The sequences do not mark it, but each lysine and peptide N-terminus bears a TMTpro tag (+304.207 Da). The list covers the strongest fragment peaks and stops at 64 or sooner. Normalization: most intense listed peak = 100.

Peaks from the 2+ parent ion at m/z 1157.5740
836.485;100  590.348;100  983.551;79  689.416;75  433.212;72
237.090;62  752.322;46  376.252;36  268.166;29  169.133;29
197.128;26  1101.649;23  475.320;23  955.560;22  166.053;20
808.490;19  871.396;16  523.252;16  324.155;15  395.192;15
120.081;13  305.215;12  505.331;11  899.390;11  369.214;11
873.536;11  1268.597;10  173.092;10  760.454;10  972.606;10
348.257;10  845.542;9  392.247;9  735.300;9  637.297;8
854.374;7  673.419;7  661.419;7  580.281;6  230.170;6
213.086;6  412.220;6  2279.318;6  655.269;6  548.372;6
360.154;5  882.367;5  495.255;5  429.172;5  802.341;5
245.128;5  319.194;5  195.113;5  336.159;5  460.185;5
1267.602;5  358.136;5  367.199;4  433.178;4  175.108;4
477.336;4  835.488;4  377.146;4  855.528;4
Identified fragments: 166.053 [y1 +M(+15.99)]; 237.090 [y2 +A]; 336.159 [y3 +V]; 433.212 [y4 +P]; 580.281 [y5 +F]; 376.252 [b1 +A]; 475.320 [b2 +V]; 590.348 [b3 +D]; 689.416 [b4 +V]; 836.485 [b5 +F]; 983.551 [b6 +F]; 173.092 [y2-64]; 369.214 [y4-64]; 1267.602 [y12-64]; 348.257 [a1]; 661.419 [a4]; 808.490 [a5]; 955.560 [a6]; 169.133 [int(PV-28)]; 195.113 [int(PP)]; 197.128 [int(PV)]; 245.128 [int(FP)]; 268.166 [int(PVA)]; 324.155 [int(PPE)]; 358.136 [int(QND)]; 360.154 [int(DFP)]; 377.146 [int(NDF)]; 395.192 [int(PPEA)]; 429.172 [int(AQND)]; 523.252 [int(PPEAQ)]; 637.297 [int(PPEAQN)]; 655.269 [int(PEAQND)]; 120.081 [immonium F]; 305.215 [tag ion]
Peptide call: AVDVFFPPEAQNDFPVAM(+15.99), probability 99%
Precursor error: +1.0 ppm
Intensity explained: 76%
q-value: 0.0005
Measured neutral mass: 2313.133 Da
Termini: one end was not made by the enzyme
Stretches of unproven order: P7-D13

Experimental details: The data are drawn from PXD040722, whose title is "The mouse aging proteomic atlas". The specimen is from Mus musculus. Conditions of this sample: strain: C57BL/6J; genotype: wild type; mixed in run: ages 6, 15, 24 and 30 months. Proteolytic enzyme: trypsin. MS/MS acquired on Orbitrap Fusion Lumos.